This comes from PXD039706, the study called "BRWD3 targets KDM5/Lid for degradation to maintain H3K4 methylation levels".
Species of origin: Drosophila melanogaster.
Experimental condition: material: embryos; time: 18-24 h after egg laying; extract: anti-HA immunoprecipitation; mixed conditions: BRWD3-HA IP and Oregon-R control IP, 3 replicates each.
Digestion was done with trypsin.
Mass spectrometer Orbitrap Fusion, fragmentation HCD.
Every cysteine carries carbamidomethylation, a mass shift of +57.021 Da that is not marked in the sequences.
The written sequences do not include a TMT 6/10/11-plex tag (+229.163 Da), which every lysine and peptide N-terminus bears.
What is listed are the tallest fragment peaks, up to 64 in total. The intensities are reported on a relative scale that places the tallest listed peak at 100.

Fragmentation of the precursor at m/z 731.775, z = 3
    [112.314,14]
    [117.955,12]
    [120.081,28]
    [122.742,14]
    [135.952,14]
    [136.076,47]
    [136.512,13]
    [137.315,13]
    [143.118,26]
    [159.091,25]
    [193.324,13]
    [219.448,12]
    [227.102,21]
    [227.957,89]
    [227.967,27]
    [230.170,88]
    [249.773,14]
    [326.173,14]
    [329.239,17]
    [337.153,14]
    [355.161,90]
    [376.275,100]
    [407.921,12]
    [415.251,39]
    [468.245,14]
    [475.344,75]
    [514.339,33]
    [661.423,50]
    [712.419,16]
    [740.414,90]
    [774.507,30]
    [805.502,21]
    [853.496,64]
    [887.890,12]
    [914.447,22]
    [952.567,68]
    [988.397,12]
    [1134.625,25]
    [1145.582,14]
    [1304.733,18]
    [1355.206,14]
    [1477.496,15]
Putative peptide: NAPVELVPEQLLWVK 0.99
Monoisotopic mass: 2192.2975 Da; Explained intensity: 59%; Organism: Drosophila melanogaster; Measured neutral mass: 2192.303 Da; Order not fixed by the main ion series: N1-A2, P3-E5, P8-L11
Matched peaks:
    [112.314,14] "unassigned"
    [117.955,12] "unassigned"
    [120.081,28] "unassigned"
    [122.742,14] "unassigned"
    [135.952,14] "unassigned"
    [136.076,47] "unassigned"
    [136.512,13] "unassigned"
    [137.315,13] "unassigned"
    [143.118,26] "unassigned"
    [159.091,25] "Imm-W"
    [193.324,13] "unassigned"
    [219.448,12] "unassigned"
    [227.102,21] "int PE"
    [227.957,89] "unassigned"
    [227.967,27] "unassigned"
    [230.170,88] "whole tag"
    [249.773,14] "unassigned"
    [326.173,14] "int PVE"
    [329.239,17] "unassigned"
    [337.153,14] "int PEQ-H2O"
    [355.161,90] "int PEQ"
    [376.275,100] "y1"
    [407.921,12] "unassigned"
    [415.251,39] "b2"
    [468.245,14] "int PEQL"
    [475.344,75] "y2"
    [514.339,33] "unassigned"
    [661.423,50] "y3"
    [712.419,16] "a5"
    [740.414,90] "b5"
    [774.507,30] "y4"
    [805.502,21] "unassigned"
    [853.496,64] "b6"
    [887.890,12] "unassigned"
    [914.447,22] "unassigned"
    [952.567,68] "b7"
    [988.397,12] "unassigned"
    [1134.625,25] "unassigned"
    [1145.582,14] "unassigned"
    [1304.733,18] "unassigned"
    [1355.206,14] "unassigned"
    [1477.496,15] "unassigned"